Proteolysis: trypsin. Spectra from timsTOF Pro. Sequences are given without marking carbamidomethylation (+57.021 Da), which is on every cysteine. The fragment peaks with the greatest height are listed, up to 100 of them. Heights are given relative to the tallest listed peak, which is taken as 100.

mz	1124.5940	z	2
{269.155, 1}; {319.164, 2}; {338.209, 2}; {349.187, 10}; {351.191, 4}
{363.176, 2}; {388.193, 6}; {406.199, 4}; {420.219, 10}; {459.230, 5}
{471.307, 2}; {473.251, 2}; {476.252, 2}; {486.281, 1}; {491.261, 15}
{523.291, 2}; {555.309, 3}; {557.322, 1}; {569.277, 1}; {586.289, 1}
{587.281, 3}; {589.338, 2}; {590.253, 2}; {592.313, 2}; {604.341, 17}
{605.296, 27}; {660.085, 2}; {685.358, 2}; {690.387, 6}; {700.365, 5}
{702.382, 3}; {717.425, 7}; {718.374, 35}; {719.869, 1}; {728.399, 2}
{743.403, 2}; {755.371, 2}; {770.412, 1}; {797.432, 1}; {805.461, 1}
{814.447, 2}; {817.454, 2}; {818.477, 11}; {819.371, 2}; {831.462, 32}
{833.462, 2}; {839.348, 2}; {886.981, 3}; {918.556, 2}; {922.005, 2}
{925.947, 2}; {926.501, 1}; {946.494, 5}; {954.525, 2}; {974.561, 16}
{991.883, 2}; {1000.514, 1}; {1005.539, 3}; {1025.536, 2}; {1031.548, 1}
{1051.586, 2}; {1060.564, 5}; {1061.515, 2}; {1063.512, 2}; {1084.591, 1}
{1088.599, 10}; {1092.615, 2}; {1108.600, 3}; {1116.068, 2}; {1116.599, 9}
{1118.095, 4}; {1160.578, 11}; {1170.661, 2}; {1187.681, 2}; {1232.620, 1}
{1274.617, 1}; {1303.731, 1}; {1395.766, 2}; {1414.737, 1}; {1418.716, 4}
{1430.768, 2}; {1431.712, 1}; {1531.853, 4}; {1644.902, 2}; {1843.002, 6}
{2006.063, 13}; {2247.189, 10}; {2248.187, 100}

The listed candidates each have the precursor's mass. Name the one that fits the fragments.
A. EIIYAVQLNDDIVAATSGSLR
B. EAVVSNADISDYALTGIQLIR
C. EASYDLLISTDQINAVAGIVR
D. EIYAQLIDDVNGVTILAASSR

D

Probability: 0.99
Ion assignments: 349.187: y3, 420.219: y4, 491.261: y5, 604.341: y6, 717.425: y7, 818.477: y8, 974.561: y10, 1088.599: y11, 1187.681: y12, 1843.002: y18, 922.005: y18^2, 2006.063: y19, 406.199: b3, 605.296: b5, 718.374: b6, 831.462: b7, 946.494: b8, 1061.515: b9, 1160.578: b10, 1274.617: b11, 473.251: y5-H2O, 1170.661: y12-NH3, 388.193: b3-H2O, 459.230: b4-H2O, 587.281: b5-H2O, 700.365: b6-H2O, 814.447: b7-NH3, 690.387: a6, 1116.068: precursor-NH3^2, 2248.187: precursor, 476.252: int IYAQ